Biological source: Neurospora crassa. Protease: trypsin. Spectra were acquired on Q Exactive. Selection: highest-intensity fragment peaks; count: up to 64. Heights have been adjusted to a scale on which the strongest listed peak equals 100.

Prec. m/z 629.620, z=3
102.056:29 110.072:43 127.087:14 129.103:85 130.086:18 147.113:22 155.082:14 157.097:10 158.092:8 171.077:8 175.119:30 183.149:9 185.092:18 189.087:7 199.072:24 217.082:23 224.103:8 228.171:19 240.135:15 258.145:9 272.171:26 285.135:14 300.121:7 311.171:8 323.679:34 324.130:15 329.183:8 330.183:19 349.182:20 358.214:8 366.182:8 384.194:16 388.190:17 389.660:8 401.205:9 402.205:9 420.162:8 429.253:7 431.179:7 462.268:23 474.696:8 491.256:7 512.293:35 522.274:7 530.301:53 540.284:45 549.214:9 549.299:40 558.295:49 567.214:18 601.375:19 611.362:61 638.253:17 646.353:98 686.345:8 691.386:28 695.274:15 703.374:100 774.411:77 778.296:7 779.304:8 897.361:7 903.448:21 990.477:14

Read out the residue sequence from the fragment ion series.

The uncharged mass of the precursor at m/z 629.620 (3+) is 1885.838 Da.

Beginning at water plus a proton (19.018), read the y ions from the C-terminus:
y1 175.119: +156.101 = R
y3 349.182: +174.063 = maybe S + S
y4 462.268: +113.086 = L/I
y5 549.299: +87.031 = S
y6 646.353: +97.054 = P
y7 703.374: +57.021 = G
y8 774.411: +71.037 = A
y9 903.448: +129.037 = E
y10 990.477: +87.029 = S
Step from the final y ion to the whole peptide (MH+): 896.37 = a stretch of undetermined residues

Take a proton (1.007) as the start and read the b series from the N-terminus:
b? 324.130: +323.123 = possibly H + W (order not shown)
b? 567.214: +243.084 = possibly D + Q, or E + N, or G + W (order not shown)
b? 638.253: +71.039 = A
b? 695.274: +57.021 = G
b? 897.361: +202.087 = possibly A + M, or T + T (order not shown)

Together the steps give (323.123 Da)(243.084 Da)AG(202.087 Da)SEAGPSL(174.063 Da)R, with each open stretch written as its mass. Any L could be I.

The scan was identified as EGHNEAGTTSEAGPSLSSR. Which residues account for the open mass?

323.123 Da is EGH, whose residues add up to 323.123.
243.084 Da is NE, whose residues add up to 243.086.
202.087 Da is TT, whose residues add up to 202.095.
174.063 Da is SS, whose residues add up to 174.064.
Its calculated mass is 1885.840 Da, and the precursor gives 1885.838.

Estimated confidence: 99%
Annotated peaks: 175.12 is y1; 349.18 is y3; 462.27 is y4; 549.30 is y5; 646.35 is y6; 323.68 is y6++; 703.37 is y7; 774.41 is y8; 903.45 is y9; 990.48 is y10; 324.13 is b3; 567.21 is b5; 638.25 is b6; 695.27 is b7; 897.36 is b9; 158.09 is y1-NH3; 686.35 is y7-NH3; 420.16 is b4-H2O; 389.66 is b8-H2O++; 102.06 is a1; 127.09 is int. GP-CO; 155.08 is int. GP; 157.10 is int. PS-CO; 171.08 is int. TS-H2O; 185.09 is int. PS; 189.09 is int. TS; 199.07 is int. SE-H2O; 217.08 is int. SE; 110.07 is immonium H